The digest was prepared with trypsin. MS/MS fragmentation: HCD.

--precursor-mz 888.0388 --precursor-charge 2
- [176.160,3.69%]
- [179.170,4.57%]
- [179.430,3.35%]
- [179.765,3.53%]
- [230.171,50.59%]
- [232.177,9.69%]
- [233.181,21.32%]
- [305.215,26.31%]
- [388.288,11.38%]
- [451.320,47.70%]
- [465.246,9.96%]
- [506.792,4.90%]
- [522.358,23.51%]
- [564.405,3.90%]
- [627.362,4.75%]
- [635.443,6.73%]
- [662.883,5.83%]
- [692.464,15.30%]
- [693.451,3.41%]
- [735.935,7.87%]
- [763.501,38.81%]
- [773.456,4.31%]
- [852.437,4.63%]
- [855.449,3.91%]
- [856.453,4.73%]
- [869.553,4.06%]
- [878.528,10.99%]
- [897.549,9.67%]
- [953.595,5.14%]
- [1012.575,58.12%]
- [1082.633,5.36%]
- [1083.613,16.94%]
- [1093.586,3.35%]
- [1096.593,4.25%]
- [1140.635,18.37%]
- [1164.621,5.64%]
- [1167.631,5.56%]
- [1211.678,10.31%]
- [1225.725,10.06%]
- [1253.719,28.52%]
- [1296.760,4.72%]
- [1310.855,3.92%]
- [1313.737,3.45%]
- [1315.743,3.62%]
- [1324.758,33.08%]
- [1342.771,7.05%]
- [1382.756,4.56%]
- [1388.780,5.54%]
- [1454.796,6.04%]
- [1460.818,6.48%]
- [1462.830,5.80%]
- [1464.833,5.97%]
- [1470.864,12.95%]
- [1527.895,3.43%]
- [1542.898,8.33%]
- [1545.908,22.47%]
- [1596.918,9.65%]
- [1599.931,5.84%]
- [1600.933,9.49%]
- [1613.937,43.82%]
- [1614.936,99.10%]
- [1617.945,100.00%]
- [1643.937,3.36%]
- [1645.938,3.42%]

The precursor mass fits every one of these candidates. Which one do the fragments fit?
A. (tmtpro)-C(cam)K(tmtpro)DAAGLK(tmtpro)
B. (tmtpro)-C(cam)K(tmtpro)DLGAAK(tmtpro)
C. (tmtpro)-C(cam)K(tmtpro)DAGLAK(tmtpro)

Option C. How many b and y ions does each candidate match? 13 for A, 12 for B and 15 for C.

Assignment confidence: 0.99
Peak assignments:
1012.575	b3
451.320	y1
763.501	y5
1324.758	b7
1253.719	b6
305.215	tag ion
522.358	y2
1140.635	b5
1083.613	b4
692.464	y4
878.528	y6
1225.725	a6
465.246	b1
897.549	b2
635.443	y3
662.883	b7++
627.362	b6++
1296.760	a7
869.553	a2